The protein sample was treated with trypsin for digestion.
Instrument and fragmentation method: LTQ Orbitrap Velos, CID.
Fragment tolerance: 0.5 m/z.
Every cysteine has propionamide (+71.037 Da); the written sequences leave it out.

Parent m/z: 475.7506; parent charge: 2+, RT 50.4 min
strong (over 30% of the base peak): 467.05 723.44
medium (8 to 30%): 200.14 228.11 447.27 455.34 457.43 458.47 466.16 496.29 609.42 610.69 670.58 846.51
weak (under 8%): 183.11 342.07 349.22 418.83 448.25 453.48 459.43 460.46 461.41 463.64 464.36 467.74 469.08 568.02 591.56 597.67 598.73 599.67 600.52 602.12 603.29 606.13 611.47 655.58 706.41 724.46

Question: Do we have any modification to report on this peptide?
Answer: No.

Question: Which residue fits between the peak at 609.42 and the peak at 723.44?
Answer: The difference is 114.02, which corresponds to asparagine (N), residue mass 114.04.

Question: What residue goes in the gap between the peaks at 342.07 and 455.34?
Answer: Here the gap is 113.27, a match for leucine or isoleucine (L/I) with its residue mass of 113.08.

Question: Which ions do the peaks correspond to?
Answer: a2 (200.14) | b2 (228.11) | b3 (342.07) | y3 (349.22) | y7^2+ (418.83) | b4 (455.34) | prec-18^2+ (467.05) | y4 (496.29) | y5 (609.42) | y6-17 (706.41) | y6 (723.44) | y6 isotope (724.46)

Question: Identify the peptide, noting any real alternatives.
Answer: NLNLFSDK
Estimated probability: 99%